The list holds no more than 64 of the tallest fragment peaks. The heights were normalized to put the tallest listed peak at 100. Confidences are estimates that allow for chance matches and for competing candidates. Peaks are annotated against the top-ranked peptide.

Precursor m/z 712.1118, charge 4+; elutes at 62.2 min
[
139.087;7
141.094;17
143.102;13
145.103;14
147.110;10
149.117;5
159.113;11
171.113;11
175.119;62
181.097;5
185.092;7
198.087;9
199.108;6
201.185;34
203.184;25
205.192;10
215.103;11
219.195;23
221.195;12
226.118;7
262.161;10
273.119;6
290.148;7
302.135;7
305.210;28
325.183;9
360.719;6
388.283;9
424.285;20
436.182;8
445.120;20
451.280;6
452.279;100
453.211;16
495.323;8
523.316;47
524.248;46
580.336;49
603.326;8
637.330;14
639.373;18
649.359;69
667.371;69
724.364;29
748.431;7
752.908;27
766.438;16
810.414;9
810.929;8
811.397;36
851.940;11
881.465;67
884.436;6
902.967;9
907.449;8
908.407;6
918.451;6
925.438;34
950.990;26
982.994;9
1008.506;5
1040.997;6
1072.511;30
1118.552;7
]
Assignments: y1 +R (175.119), y2 +D (290.148), y3 +Y (453.211), y4 +A (524.248), y5 +I (637.330), y6 +S (724.364), y7 +S (811.397), y8 +N (925.438), y9 +F (1072.511), y10^2+ +K(+304.21) (752.908), y11^2+ +D (810.414), y14^2+ +PTM(+15.99) (982.994), b1 +(+304.21)-F (452.279), b2 +A (523.316), b3 +G (580.336), b4 +S (667.371), b5 +V (766.438), b6 +D (881.465), y2-NH3 (273.119), y3-NH3 (436.182), y8-NH3 (908.407), y14-CH4SO^2+ (950.990), b4-H2O (649.359), b5-H2O (748.431), a1 (424.285), a2 (495.323), a4 (639.373), internal PT-CO (171.113), internal PT-H2O (181.097), internal PT (199.108), internal VD (215.103), internal SVD (302.135), intact tag (305.210), y11^2+ isotope (810.929)
Leading candidate: (+304.21)-FAGSVDPTM(+15.99)DK(+304.21)FNSSIAYDR
Assignment confidence: high, 99%
Elemental formula: C111[13C]14H193N31[15N]2O40S
Theoretical neutral mass: 2844.4214 Da
Error: -1.1 ppm
Bonds covered: 17 of 19
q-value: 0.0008
Protein: Argininosuccinate lyase (Asl, P20673)
Stretches of unproven order: P7-M9

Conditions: Material from Rattus rattus was analysed. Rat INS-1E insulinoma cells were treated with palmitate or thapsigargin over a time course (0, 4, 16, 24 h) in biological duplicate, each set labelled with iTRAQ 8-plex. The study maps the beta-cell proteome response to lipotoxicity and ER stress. Sample details: material: INS-1E insulinoma cells; strain: INS-1E. Peptides were generated by digestion with trypsin. The peptide ions were fragmented by HCD; the mass spectrometer was LTQ Orbitrap Velos.